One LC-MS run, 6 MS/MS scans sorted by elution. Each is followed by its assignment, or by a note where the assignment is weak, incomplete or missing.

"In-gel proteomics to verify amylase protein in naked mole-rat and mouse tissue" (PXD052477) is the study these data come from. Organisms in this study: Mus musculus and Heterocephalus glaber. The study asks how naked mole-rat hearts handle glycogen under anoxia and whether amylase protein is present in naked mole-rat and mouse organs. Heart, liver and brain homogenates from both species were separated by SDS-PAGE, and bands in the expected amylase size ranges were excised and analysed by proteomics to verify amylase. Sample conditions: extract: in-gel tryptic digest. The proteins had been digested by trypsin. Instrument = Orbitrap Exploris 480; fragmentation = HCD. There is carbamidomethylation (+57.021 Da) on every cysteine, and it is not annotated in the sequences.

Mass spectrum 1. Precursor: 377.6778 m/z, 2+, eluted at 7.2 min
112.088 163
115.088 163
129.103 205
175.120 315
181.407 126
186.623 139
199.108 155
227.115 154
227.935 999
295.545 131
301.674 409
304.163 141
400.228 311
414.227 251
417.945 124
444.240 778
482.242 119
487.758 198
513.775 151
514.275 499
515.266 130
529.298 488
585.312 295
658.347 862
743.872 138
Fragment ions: no ion series assigned
Likeliest peptide: none found

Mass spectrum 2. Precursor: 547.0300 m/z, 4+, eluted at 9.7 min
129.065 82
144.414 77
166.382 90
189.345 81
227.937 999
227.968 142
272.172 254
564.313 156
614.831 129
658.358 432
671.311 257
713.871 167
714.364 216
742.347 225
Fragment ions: {"564.31": "y10++", "614.83": "y11++ +T", "658.36": "y12++ +S", "671.31": "b6+", "742.35": "b7+ +A", "713.87": "y13-NH3++", "129.07": "internal GA"}
Likeliest peptide: ERQAEGAQSTADEKRPVGQK (probable, 90%)
Chemical formula: C88H149N31O34
Bonds covered: 5 of 19
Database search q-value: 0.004

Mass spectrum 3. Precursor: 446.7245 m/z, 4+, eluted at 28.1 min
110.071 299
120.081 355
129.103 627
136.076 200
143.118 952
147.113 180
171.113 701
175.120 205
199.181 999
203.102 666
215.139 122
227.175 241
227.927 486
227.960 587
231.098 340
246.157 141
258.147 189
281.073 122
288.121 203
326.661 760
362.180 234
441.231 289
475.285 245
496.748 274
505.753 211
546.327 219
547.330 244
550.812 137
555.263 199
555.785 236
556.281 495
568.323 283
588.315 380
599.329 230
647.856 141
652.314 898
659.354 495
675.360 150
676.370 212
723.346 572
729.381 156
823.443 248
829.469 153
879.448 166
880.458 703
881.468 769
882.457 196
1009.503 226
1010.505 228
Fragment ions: no ion series assigned
Likeliest peptide: not identified

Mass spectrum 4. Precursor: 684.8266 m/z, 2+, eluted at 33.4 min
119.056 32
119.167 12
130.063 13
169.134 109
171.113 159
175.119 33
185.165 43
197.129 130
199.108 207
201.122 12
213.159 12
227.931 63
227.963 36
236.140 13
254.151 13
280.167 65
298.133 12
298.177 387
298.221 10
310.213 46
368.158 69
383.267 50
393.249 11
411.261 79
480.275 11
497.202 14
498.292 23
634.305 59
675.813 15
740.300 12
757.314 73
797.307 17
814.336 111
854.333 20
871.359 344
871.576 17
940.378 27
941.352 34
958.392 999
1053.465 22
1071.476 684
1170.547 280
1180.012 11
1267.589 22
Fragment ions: {"175.12": "y1+ +R", "871.36": "y7+", "958.39": "y8+ +S", "1170.55": "y10+ +LV", "1267.59": "y11+ +P", "634.31": "y11++", "199.11": "b2+ +TP", "411.26": "b4+ +LV", "498.29": "b5+ +S", "854.33": "y7-NH3+", "940.38": "y8-H2O+", "393.25": "b4-H2O+", "480.28": "b5-H2O+", "171.11": "a2+", "383.27": "a4+", "675.81": "prec-H2O++", "185.17": "internal LV-CO", "213.16": "internal LV", "310.21": "internal PLV"}
Likeliest peptide: TPLVSPYSM(+15.99)DSR (outside chance, 35%)

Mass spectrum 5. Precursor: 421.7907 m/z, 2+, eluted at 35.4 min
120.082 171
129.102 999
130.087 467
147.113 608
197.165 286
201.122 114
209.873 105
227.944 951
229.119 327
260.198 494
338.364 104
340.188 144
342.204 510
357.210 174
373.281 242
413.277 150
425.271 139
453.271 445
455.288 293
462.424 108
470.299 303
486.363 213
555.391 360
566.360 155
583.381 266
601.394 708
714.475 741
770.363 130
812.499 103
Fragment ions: {"147.11": "y1+ +K", "260.20": "y2+ +L", "373.28": "y3+ +L", "486.36": "y4+ +I", "601.39": "y5+ +D", "714.48": "y6+ +I", "357.21": "b3+ +KID", "470.30": "b4+ +I", "583.38": "b5+ +L", "129.10": "y1-H2O+", "130.09": "y1-NH3+", "340.19": "b3-NH3+", "453.27": "b4-NH3+", "566.36": "b5-NH3+", "413.28": "prec-NH3++", "201.12": "internal ID-CO", "229.12": "internal ID", "342.20": "internal IDI", "455.29": "internal IDIL"}
Likeliest peptide: KIDILLK (probable, 85%); or KLDLLLK (outside chance, 10%)
Mass alone cannot separate the I and L versions.
Chemical formula: C40H75N9O10
Bonds covered: 6 of 6
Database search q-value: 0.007

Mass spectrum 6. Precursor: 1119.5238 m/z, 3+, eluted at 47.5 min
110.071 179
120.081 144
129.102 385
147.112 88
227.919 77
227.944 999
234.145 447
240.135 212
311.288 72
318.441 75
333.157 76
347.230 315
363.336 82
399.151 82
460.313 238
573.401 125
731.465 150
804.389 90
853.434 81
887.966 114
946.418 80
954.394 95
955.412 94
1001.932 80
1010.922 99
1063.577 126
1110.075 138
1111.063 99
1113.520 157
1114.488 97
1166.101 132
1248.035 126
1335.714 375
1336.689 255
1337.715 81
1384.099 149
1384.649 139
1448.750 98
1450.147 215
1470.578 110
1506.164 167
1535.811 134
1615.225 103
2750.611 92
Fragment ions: no ion series assigned
Likeliest peptide: unassigned